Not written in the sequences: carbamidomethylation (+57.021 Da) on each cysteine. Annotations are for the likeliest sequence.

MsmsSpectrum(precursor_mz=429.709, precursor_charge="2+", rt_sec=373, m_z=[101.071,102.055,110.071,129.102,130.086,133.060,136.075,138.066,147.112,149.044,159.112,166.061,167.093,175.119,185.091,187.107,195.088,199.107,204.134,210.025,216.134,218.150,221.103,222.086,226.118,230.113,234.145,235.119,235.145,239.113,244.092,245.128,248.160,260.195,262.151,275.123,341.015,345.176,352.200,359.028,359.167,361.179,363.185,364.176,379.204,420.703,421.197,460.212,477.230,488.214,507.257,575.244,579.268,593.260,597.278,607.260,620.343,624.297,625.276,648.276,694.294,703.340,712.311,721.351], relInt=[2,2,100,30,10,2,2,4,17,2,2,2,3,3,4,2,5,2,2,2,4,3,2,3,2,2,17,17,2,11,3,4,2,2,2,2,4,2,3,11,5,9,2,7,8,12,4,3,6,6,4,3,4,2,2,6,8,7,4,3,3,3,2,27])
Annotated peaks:
147.112 y1 +K
234.145 y2 +S
363.185 y3 +E
477.230 y4 +N
624.297 y5 +F
721.351 y6 +P
361.179 y6++
235.119 b2 +HP
625.276 b5 +FNE
129.102 y1-H2O
130.086 y1-NH3
216.134 y2-H2O
345.176 y3-H2O
230.113 y4-H2O++
703.340 y6-H2O
364.176 b3-H2O
607.260 b5-H2O
694.294 b6-H2O
597.278 a5
420.703 precursor-H2O++
421.197 precursor-NH3++
244.092 internal NE
245.128 internal PF
488.214 internal PFNE
575.244 internal PFNES
102.055 immonium E
110.071 immonium H
Proposed sequence: HPFNESK, 0.99
Matched intensity: 71%
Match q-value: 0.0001

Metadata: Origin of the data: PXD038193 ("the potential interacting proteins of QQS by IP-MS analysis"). The analysed material came from Arabidopsis thaliana. The peptides result from digestion with trypsin. Spectra were recorded on LTQ using HCD fragmentation.